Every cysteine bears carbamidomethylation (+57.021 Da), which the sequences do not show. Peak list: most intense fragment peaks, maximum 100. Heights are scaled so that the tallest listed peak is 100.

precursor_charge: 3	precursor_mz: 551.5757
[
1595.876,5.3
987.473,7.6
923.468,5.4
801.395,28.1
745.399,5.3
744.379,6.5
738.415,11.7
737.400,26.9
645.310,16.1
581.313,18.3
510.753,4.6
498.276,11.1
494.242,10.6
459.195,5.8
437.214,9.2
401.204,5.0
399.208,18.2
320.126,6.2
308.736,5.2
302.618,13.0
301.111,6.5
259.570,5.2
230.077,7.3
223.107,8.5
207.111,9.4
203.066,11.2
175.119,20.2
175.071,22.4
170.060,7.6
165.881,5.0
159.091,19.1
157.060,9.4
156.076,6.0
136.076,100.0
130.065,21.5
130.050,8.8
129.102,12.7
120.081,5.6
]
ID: DSYADNWGVM(ox)VSHR
Probability correct: 99%
Formula: C70H101N21O24S
Monoisotopic mass: 1651.7049 Da
Error: +0.2 ppm
Backbone bonds with an ion: 8 of 13
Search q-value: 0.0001
Protein's organism: Aspergillus brasiliensis
Neutral mass: 1651.705 Da
Identified fragments:
136.076,immonium Y
159.091,immonium W
175.071,a2
175.119,y1
203.066,b2
230.077,internal-DN
301.111,internal-ADN
399.208,y3
401.204,y7++
494.242,y8++
498.276,y4
581.313,y5-CH4SO
645.310,y5
737.400,y7-CH4SO
744.379,y6
801.395,y7
987.473,y8

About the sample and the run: Material from Aspergillus brasiliensis CBS 101740 was analysed. Sample details: strain: CBS 101740; material: conidia; treatment: pulsed light; dose: 1.24 J/cm2. Digestion was done with trypsin. Tandem mass spectra were obtained on Q Exactive HF.